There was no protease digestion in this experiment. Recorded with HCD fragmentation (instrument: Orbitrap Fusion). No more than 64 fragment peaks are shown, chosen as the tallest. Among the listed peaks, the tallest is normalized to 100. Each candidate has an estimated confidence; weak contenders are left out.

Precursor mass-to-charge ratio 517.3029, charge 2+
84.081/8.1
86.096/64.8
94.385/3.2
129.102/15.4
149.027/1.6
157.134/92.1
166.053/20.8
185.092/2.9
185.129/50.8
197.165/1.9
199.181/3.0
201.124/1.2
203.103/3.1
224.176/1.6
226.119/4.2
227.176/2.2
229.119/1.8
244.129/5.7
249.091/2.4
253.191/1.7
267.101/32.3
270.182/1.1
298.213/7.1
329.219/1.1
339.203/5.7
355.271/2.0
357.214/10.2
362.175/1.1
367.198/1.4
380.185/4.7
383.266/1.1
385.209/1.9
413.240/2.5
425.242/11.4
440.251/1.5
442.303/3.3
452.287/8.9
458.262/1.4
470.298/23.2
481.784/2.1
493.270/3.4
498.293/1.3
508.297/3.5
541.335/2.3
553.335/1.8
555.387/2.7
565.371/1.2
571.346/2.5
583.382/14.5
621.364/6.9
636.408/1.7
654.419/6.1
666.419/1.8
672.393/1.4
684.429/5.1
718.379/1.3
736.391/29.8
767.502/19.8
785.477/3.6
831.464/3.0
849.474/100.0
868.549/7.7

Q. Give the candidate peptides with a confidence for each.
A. AILDKLITM[Oxidation]
Certainty: secure

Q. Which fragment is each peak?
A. 166.053 (y1), 267.101 (y2), 380.185 (y3), 493.270 (y4), 621.364 (y5), 736.391 (y6), 849.474 (y7), 425.242 (y7^2+), 481.784 (y8^2+), 185.129 (b2), 298.213 (b3), 413.240 (b4), 541.335 (b5), 654.419 (b6), 767.502 (b7), 868.549 (b8), 203.103 (y2-CH4SO), 249.091 (y2-H2O), 362.175 (y3-H2O), 672.393 (y6-CH4SO), 718.379 (y6-H2O), 785.477 (y7-CH4SO), 831.464 (y7-H2O), 636.408 (b6-H2O), 157.134 (a2), 508.297 (p-H2O^2+), 199.181 (internal IL-CO), 201.124 (internal LD-CO), 227.176 (internal IL), 229.119 (internal LD), 244.129 (internal DK), 355.271 (internal KLI), 357.214 (internal LDK), 470.298 (internal ILDK), 84.081 (imm. K-NH3), 86.096 (imm. L/I)